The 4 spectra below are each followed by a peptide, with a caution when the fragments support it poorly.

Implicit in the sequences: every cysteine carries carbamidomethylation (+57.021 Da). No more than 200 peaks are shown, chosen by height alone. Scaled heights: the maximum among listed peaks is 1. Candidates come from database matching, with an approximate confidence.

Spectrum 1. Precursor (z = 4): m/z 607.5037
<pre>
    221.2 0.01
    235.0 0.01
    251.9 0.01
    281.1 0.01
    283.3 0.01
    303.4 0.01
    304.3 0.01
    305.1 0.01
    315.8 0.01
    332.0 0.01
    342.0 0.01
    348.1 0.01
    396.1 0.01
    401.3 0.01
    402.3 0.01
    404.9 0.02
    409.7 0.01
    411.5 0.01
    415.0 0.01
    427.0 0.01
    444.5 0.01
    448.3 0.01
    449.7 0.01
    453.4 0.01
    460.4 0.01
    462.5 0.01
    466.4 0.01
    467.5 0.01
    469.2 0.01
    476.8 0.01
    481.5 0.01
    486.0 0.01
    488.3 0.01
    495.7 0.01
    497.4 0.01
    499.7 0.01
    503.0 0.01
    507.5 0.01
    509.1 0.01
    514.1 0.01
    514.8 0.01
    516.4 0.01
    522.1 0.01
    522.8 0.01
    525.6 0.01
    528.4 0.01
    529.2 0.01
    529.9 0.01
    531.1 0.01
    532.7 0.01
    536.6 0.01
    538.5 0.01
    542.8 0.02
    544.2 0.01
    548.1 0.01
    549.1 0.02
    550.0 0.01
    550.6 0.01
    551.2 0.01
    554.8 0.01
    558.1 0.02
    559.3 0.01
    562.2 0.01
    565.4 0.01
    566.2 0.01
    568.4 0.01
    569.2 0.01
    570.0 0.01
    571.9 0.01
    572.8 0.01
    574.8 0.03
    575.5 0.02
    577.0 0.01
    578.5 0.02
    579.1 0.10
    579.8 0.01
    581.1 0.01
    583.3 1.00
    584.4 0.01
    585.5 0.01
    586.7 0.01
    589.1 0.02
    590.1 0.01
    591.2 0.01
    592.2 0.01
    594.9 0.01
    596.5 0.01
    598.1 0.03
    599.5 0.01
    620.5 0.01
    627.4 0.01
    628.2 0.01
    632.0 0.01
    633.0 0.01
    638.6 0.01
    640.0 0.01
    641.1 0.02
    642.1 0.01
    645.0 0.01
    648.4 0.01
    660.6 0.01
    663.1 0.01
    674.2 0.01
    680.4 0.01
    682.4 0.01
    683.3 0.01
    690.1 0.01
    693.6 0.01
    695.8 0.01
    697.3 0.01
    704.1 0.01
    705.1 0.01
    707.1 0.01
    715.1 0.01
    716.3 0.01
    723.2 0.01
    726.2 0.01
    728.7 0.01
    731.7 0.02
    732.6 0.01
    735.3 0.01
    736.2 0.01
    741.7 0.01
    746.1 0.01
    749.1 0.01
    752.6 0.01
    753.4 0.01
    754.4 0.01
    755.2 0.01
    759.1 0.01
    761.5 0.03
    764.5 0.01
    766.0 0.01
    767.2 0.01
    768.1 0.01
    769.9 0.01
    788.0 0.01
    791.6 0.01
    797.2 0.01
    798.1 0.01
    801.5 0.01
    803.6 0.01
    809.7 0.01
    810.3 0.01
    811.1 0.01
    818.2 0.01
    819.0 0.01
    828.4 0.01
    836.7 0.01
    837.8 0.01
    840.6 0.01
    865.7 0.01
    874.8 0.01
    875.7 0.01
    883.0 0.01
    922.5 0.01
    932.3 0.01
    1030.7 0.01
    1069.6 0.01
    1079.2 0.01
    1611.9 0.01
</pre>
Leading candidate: HNGNDRNEIDDGS(ph)DQDVYRK, 0.80; HNGNDRNEIDDGSDQDVY(ph)RK, 0.10
Identified fragments, taking the likeliest candidate: {"579.1": "y14(3+)", "583.3": "precursor-H3PO4(4+)", "598.1": "y15-H3PO4(3+)", "641.1": "b11(2+)"}

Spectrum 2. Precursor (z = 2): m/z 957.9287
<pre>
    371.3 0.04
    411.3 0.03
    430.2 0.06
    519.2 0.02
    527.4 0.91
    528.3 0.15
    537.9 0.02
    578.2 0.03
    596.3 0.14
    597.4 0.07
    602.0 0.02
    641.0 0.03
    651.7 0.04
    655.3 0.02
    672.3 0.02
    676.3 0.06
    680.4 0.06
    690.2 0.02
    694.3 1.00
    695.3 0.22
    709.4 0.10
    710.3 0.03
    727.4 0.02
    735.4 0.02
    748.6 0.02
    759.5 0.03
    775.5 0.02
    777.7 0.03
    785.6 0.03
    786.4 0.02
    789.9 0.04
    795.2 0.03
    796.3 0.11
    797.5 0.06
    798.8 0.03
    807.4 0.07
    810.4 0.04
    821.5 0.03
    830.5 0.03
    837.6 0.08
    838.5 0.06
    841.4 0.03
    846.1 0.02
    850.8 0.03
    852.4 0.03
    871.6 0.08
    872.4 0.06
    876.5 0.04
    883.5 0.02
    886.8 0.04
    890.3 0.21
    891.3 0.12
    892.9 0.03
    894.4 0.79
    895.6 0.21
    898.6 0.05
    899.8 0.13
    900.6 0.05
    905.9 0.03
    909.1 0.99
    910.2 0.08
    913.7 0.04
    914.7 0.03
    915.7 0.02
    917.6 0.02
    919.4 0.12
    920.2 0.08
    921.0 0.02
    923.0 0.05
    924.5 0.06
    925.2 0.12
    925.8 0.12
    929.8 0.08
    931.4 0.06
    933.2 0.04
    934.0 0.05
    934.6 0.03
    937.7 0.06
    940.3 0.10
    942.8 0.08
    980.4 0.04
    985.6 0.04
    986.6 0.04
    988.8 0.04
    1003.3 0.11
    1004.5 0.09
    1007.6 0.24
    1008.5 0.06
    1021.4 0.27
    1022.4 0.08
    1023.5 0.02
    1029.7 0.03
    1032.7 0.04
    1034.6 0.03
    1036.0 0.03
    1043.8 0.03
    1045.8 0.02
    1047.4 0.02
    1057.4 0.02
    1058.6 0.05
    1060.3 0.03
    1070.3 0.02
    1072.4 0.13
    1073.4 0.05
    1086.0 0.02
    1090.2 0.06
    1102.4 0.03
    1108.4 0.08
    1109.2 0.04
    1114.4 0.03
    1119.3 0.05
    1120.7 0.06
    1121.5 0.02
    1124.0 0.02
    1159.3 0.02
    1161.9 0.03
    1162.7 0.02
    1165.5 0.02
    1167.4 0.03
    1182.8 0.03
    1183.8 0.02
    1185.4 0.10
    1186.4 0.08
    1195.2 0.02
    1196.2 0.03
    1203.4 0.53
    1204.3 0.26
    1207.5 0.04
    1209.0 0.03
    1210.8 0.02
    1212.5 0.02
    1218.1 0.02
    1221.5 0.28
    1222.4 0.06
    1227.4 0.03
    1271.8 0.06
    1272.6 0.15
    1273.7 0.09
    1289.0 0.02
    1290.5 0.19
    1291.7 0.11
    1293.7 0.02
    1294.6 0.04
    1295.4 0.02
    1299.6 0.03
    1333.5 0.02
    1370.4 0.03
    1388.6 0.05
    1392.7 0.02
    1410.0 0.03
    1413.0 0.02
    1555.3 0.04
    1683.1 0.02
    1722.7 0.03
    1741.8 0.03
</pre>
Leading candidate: SGEMTDSSLLSIS(ph)PPSAR, 0.99
Backbone bonds with an ion: 8 of 17
Stretches of unproven order: S1-D6, P15-R18
Identified fragments: {"430.2": "y4", "527.4": "y5", "528.3": "y5 13C", "596.3": "y6-H3PO4", "597.4": "y6-H3PO4 13C", "676.3": "y6-H2O", "690.2": "b7-H2O", "694.3": "y6", "695.3": "y6 13C", "709.4": "y7-H3PO4", "710.3": "y7-H3PO4 13C", "795.2": "b8", "796.3": "y8-H3PO4", "807.4": "y7", "890.3": "b9-H2O", "891.3": "b9-H2O 13C", "894.4": "y8", "895.6": "y8 13C", "909.1": "precursor-H3PO4(2+)", "1003.3": "b10-H2O", "1007.6": "y9", "1008.5": "y9 13C", "1021.4": "b10", "1022.4": "b10 13C", "1108.4": "b11", "1120.7": "y10", "1203.4": "b12-H2O", "1204.3": "b12-H2O 13C", "1221.5": "b12", "1222.4": "b12 13C", "1290.5": "b13-H3PO4", "1294.6": "y12", "1388.6": "b13", "1722.7": "b17-H2O"}

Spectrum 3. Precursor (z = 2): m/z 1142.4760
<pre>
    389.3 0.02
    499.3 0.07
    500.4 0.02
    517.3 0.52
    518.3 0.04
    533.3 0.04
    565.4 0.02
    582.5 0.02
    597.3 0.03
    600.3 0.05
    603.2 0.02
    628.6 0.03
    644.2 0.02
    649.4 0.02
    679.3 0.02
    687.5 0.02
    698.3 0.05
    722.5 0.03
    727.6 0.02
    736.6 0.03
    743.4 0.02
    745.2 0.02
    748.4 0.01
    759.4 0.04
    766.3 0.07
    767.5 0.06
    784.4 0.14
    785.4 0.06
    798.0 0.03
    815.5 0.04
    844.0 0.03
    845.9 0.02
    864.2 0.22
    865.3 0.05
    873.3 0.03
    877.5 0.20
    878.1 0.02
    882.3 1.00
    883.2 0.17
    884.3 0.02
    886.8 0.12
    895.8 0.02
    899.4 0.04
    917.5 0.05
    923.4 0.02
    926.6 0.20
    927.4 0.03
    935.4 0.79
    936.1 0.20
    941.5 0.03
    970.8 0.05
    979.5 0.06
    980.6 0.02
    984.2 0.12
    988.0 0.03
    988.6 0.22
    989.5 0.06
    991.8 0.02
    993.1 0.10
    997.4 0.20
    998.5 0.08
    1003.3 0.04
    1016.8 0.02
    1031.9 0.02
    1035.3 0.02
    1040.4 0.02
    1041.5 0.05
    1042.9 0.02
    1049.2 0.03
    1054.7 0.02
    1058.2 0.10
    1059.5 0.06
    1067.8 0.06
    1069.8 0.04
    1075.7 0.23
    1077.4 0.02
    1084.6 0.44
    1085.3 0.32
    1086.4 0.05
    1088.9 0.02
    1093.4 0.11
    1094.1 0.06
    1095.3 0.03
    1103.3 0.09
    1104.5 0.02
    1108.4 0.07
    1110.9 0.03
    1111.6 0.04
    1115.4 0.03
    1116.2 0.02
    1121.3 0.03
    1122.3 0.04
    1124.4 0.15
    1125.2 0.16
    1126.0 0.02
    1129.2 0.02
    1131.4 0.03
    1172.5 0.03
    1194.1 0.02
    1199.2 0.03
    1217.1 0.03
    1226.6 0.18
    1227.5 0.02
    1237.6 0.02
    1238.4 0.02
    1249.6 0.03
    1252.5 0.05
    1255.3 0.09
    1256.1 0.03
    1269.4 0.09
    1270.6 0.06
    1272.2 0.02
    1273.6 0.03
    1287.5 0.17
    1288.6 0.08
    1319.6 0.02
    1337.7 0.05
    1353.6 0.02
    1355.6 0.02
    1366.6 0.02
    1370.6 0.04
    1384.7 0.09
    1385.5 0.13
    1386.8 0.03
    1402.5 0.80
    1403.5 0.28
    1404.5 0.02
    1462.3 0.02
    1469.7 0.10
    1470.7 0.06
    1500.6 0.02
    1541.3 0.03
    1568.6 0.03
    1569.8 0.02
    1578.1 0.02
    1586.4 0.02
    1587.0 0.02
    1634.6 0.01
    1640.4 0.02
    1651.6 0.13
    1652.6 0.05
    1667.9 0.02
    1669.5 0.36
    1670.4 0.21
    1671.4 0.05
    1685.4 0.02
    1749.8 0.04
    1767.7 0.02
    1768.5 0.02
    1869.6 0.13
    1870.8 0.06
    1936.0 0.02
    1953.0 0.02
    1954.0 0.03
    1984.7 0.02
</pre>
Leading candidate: VSIDPSSENETQDPST(ph)PGESK, 0.75; VSIDPSSENETQDPSTPGES(ph)K, 0.10; VSIDPSSENETQDPS(ph)TPGESK, 0.10
Protein match: Transport protein particle (TRAPP) component (TRAPPC6, Q9CAW4)
Species: Arabidopsis thaliana
Identified fragments, taking the likeliest candidate: {"517.3": "y5", "518.3": "y5 13C", "600.3": "y6-H3PO4", "698.3": "y6", "784.4": "y8-H3PO4", "815.5": "b8", "864.2": "y8-H2O", "882.3": "y8", "883.2": "y8 13C", "886.8": "y16(2+) or y17-H3PO4(2+)", "899.4": "y9-H3PO4", "926.6": "y17-H2O(2+)", "935.4": "y17(2+)", "993.1": "y18(2+)", "997.4": "y9", "998.5": "y9 13C", "1041.5": "b10-NH3", "1058.2": "b10", "1108.4": "y10-NH3", "1125.2": "y10", "1126.0": "y10 13C", "1226.6": "y11", "1227.5": "y11 13C", "1269.4": "b12-H2O", "1287.5": "b12", "1288.6": "b12 13C", "1355.6": "y12", "1384.7": "b13-H2O", "1385.5": "b13-NH3", "1402.5": "b13", "1403.5": "b13 13C", "1469.7": "y13", "1470.7": "y13 13C", "1500.6": "y14-H3PO4", "1568.6": "b15-H2O", "1669.5": "b16-H3PO4", "1670.4": "b16-H3PO4 13C", "1869.6": "y17", "1870.8": "y17 13C", "1984.7": "y18"}

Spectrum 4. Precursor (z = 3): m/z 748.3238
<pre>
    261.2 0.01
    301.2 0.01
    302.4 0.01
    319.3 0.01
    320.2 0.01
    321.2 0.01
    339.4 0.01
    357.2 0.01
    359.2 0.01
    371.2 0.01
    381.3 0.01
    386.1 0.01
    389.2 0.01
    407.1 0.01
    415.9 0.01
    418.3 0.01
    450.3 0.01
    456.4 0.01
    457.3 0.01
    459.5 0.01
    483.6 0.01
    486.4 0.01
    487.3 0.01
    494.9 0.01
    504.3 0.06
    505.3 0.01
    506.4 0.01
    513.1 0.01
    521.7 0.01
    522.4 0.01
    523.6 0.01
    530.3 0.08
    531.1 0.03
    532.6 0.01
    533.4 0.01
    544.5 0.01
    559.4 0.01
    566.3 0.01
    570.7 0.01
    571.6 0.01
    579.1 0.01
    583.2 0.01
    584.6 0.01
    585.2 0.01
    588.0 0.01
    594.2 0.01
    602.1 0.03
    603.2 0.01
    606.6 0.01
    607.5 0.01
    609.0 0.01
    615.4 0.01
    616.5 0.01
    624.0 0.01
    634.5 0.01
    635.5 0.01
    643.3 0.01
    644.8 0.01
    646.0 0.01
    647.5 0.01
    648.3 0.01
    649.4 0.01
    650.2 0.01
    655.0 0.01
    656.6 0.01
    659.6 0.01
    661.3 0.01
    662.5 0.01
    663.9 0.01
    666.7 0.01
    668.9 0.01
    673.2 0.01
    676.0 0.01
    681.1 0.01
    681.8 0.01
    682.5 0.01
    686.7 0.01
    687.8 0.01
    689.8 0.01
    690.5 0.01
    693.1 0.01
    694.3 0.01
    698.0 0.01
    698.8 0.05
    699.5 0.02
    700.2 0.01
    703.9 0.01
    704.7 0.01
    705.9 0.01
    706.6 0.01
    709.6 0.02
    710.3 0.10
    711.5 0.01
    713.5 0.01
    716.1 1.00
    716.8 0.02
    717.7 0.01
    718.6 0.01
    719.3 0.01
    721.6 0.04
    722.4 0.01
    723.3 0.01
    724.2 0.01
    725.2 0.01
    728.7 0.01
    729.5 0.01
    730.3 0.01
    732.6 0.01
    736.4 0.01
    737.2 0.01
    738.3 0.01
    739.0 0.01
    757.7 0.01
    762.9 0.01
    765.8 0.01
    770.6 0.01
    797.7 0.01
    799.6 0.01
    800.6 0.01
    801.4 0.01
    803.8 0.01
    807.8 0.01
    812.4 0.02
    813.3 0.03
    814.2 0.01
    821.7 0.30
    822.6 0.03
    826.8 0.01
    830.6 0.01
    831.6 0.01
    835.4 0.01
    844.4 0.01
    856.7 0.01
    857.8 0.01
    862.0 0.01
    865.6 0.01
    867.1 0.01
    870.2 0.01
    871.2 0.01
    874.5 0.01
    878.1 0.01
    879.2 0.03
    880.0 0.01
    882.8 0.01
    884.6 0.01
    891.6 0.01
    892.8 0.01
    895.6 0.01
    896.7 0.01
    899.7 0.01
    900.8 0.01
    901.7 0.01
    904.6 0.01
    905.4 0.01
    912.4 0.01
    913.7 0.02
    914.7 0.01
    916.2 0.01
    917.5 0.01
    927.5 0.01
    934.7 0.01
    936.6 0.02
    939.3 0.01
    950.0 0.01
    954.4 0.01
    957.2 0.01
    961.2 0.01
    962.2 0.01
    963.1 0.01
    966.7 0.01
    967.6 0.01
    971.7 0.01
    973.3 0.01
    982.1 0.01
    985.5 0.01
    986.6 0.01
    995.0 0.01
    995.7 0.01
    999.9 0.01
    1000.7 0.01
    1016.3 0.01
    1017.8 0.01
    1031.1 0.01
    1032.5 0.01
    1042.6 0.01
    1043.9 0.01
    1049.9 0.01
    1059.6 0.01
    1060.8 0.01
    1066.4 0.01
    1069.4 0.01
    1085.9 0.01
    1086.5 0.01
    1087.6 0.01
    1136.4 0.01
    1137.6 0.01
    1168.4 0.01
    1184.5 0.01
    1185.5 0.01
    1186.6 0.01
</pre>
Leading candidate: RYS(ph)DPAQNGDAASPGSGSNRR, 0.90
Backbone bonds with an ion: 3 of 20
Stretches of unproven order: R1-S3, P5-D10, A11-R21
Identified fragments: {"504.3": "b4-H3PO4", "505.3": "b4-H3PO4 13C", "530.3": "y11(2+)", "602.1": "b4", "603.2": "b4 13C", "716.1": "precursor-H3PO4(3+)", "813.3": "y8-NH3", "814.2": "y8-NH3 13C", "821.7": "y17(2+)", "879.2": "y18(2+)"}

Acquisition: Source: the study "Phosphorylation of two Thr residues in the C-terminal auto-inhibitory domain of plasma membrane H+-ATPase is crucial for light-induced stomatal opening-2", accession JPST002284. The sample was obtained from Arabidopsis thaliana. Proteolysis: trypsin. The instrument used was LTQ Orbitrap. Fragment tolerance: 0.5 m/z.